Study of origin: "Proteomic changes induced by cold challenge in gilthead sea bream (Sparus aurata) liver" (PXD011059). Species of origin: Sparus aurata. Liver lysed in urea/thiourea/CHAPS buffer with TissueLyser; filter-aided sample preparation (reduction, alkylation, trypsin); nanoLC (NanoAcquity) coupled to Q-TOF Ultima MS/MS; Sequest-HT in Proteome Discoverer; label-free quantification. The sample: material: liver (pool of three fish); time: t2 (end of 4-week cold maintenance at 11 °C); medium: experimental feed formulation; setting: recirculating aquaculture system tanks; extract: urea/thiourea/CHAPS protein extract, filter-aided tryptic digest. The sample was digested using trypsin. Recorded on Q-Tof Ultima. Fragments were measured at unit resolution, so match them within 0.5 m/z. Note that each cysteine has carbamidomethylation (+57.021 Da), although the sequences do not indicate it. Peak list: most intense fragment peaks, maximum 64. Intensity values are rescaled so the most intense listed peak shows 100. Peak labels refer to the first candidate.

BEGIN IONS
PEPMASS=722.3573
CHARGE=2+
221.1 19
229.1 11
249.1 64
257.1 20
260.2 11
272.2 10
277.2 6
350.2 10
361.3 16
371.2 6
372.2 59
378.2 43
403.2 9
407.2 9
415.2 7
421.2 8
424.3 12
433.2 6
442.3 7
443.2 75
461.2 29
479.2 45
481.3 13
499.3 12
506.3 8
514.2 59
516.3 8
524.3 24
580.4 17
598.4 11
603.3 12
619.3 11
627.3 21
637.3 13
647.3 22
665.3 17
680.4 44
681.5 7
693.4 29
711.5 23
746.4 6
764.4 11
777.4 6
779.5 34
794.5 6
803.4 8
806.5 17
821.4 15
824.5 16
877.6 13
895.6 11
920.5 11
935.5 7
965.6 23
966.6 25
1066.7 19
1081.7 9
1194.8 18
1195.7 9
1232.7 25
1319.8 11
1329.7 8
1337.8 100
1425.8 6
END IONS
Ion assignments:
- y_2, 260.2
- y_3, 361.3
- y_4, 524.3
- y_6, 680.4
- y_7, 779.5
- y_8, 965.6
- y_9, 1066.7
- y_10, 1195.7
- y_10^2+, 598.4
- b_2, 249.1
- b_3, 378.2
- b_4, 479.2
- b_5, 665.3
- b_6, 764.4
- b_7, 821.4
- b_8, 920.5
- y_4-H2O, 506.3
- b_4-H2O, 461.2
- b_5-H2O, 647.3
- b_6-H2O, 746.4
- b_7-H2O, 803.4
- a_2, 221.1
- a_3, 350.2
- a_5, 637.3
- y_6 isotope, 681.5
Sequence: (pyro)-QHETWVGVYTLK
Confidence: high
Molecular formula: C68H98N16O19
Theoretical neutral mass: 1442.7194 Da
Error: -13.4 ppm
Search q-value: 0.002
Source protein: Mammalian ependymin-related protein 1 (EPDR1, A0A671X211)
Neutral mass: 1442.700 Da
Order not shown by the fragments: Q1-H2, L11-K12